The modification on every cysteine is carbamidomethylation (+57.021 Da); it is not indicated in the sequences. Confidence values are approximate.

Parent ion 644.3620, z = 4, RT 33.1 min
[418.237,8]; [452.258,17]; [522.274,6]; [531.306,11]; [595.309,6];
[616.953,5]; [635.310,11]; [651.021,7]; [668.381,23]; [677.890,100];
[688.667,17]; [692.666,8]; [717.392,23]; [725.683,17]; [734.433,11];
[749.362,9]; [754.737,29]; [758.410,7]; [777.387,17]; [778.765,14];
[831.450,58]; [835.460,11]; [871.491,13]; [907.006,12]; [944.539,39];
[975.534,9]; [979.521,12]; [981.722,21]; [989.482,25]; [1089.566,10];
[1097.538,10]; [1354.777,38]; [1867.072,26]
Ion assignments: 418.237 y4; 668.381 y6 +HL; 831.450 y7 +Y; 944.539 y8 +I; 1354.777 y12; 677.890 y12^2; 452.258 y12^3; 734.433 y13^2 +L; 754.737 y21^3; 1089.566 b12-H2O
Candidate: AGLALAEHASSVLPANKIYHLGVSR 90%
Modifications: none | Mass error: +4.3 ppm | Intensity explained: 53% | Bond coverage: 7 of 24 | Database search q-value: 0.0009 | Neutral mass: 2573.419 Da

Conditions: Origin (species): Arabidopsis thaliana. Thylakoids pelleted from leaf homogenate; plastoglobules released by sonication and floated on sucrose, lyophilized; SDS-PAGE, lanes cut into 7 or 9 slices, in-gel trypsin digestion; label-free nano-LC-MS/MS on Q Exactive. Sample conditions: strain: Col-0; time: 2.5 weeks growth; medium: soil, 16 hour photoperiod. Proteolysis was carried out with trypsin. Mass spectrometer used: Q Exactive.